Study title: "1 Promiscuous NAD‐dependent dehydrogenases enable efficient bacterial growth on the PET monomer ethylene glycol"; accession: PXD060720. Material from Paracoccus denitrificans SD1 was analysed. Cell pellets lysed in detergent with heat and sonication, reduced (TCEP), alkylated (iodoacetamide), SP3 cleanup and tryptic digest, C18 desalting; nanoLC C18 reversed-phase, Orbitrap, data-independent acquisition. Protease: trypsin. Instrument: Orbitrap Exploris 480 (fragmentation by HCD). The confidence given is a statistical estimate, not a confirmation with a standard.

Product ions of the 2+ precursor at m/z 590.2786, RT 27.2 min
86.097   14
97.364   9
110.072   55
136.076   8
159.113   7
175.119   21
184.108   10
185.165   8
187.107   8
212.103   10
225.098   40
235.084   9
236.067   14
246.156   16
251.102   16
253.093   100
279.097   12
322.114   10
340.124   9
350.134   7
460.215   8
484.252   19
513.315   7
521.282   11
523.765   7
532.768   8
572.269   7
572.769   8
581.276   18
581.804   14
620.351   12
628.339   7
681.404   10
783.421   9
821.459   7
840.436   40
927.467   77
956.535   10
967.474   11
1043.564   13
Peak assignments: 175.12: y1 +R; 521.28: y4 +AQF; 620.35: y5 +V; 783.42: y6 +Y; 840.44: y7 +G; 927.47: y8 +S; 532.77: y9 2+ +H; 253.09: b2 +DH; 340.12: b3 +S; 523.77: y9-H2O 2+; 235.08: b2-H2O; 322.11: b3-H2O; 225.10: a2; 581.28: precursor-H2O 2+; 110.07: immonium H; 136.08: immonium Y
ID: DHSGYVAQFR
Confidence in the match: 99%
Close rivals: nothing close
Modifications: none
Calculated mass: 1178.5469 Da
Backbone bonds with an ion: 7 of 9
Protein match: Glycosyl transferase, group 1 (Pden_3655, A1B878)
Position in protein: 376-385
Residues the ladder does not order: A7-F9